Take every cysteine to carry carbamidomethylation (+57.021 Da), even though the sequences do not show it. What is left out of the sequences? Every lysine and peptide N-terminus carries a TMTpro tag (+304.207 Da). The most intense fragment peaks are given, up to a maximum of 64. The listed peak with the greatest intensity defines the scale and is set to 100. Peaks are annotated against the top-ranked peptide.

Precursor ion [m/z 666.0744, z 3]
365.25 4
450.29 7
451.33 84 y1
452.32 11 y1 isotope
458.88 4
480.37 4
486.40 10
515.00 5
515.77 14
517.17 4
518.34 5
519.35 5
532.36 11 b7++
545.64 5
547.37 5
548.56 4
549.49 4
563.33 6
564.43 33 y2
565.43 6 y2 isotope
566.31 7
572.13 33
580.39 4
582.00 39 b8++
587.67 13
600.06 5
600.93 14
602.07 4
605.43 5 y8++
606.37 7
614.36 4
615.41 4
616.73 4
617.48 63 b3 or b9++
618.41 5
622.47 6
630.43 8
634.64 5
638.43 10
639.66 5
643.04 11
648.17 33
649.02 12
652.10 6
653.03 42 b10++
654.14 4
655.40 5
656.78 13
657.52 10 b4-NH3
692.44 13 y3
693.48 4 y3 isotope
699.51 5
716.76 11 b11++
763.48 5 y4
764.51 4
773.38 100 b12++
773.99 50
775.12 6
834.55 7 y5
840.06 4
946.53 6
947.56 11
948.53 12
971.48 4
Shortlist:
  ALQGIEFVAAQLK, probability 99%
Mods: only the fixed ones
Molecular formula: C80[13C]14H156N18[15N]4O24
Calculated mass: 1995.2014 Da
Error: -0.0 ppm
Share of listed intensity explained: 52%
Backbone bonds with an ion: 7 of 12
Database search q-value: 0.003
Source protein: ATP synthase mitochondrial F1 complex assembly factor 2 (ATPAF2, Q8N5M1)
Taxon: Homo sapiens
Neutral mass: 1995.201 Da
Order not shown by the fragments: A1-I5, E6-F7

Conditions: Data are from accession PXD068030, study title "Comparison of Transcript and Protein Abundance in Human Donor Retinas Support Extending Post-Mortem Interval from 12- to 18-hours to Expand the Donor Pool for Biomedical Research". This one is from Homo sapiens. Recorded for this sample: material: retina (macular punch inferior to fovea); mixed in multiplex: post-mortem interval 12 h and 18 h, 7 donors; fraction: high pH fraction 33% acetonitrile. The sample was digested using trypsin. Note that the data were acquired on Orbitrap Eclipse with CID fragmentation. Fragments were measured at unit resolution, so match them within 0.5 m/z.